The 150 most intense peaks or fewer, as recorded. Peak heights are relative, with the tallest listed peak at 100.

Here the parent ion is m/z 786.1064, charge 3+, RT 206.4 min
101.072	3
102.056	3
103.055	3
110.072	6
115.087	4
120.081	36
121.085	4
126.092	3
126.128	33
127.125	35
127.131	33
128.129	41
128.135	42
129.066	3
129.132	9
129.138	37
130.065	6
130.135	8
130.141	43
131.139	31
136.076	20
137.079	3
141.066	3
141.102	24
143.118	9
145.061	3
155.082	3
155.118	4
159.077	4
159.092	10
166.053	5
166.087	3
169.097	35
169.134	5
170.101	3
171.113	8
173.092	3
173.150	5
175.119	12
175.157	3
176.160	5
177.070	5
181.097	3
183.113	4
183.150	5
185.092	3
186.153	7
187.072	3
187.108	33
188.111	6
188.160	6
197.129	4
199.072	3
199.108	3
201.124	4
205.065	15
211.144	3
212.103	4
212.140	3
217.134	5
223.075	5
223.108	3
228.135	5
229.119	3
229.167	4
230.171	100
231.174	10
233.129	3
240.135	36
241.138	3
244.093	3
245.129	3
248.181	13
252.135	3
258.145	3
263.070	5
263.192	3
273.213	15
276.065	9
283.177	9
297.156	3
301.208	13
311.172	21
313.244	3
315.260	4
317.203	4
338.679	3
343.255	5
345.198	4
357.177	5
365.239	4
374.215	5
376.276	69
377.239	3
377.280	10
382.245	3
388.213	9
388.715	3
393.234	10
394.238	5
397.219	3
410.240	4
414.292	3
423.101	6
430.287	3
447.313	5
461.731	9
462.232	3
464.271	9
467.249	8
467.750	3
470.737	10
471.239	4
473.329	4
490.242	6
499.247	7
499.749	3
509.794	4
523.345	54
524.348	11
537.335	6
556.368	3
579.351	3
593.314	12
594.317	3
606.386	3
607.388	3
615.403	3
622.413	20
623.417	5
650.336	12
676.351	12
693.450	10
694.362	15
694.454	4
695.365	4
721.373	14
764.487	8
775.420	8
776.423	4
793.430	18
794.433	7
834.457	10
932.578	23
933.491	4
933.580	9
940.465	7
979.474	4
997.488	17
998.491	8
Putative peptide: [+229.1629]-YAETVM[+15.9949]GLGGSLPAAAVFK[+229.1629], 0.99
Modifications: a TMT 6/10/11-plex tag on the N-terminus, oxidation on M6 and a TMT 6/10/11-plex tag on K19
Molecular formula: C102[13C]8H176N22[15N]2O30S
Calculated mass: 2355.2914 Da
Bonds covered: 13 of 18
Fragment annotation: 376.276 -> y1, 523.345 -> y2, 622.413 -> y3, 693.450 -> y4, 764.487 -> y5, 932.578 -> y7, 393.234 -> b1, 464.271 -> b2, 593.314 -> b3, 694.362 -> b4, 793.430 -> b5, 940.465 -> b6, 997.488 -> b7, 676.351 -> b4-H2O, 775.420 -> b5-H2O, 933.491 -> b7-CH4SO, 979.474 -> b7-H2O, 365.239 -> a1, 228.135 -> int(GLG), 240.135 -> int(PAA), 258.145 -> int(GSL), 311.172 -> int(PAAA), 410.240 -> int(PAAAV), 102.056 -> immonium E, 120.081 -> immonium F, 136.076 -> immonium Y, 230.171 -> intact tag, 126.128 -> reporter ion, 127.125 -> reporter ion, 127.131 -> reporter ion, 128.129 -> reporter ion, 128.135 -> reporter ion, 129.132 -> reporter ion, 129.138 -> reporter ion, 130.135 -> reporter ion, 130.141 -> reporter ion, 131.139 -> reporter ion, 121.085 -> immonium F isotope, 137.079 -> immonium Y isotope, 231.174 -> intact tag isotope, 241.138 -> int(PAA) isotope, 377.280 -> y1 isotope, 394.238 -> b1 isotope, 524.348 -> y2 isotope, 594.317 -> b3 isotope, 623.417 -> y3 isotope, 694.454 -> y4 isotope, 695.365 -> b4 isotope, 776.423 -> b5-H2O isotope, 794.433 -> b5 isotope, 933.580 -> y7 isotope, 998.491 -> b7 isotope

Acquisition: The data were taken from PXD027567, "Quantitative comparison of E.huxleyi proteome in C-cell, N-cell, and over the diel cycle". Organism: Emiliania huxleyi. The proteins underwent trypsin digestion. Spectra were recorded on Q Exactive HF using HCD fragmentation.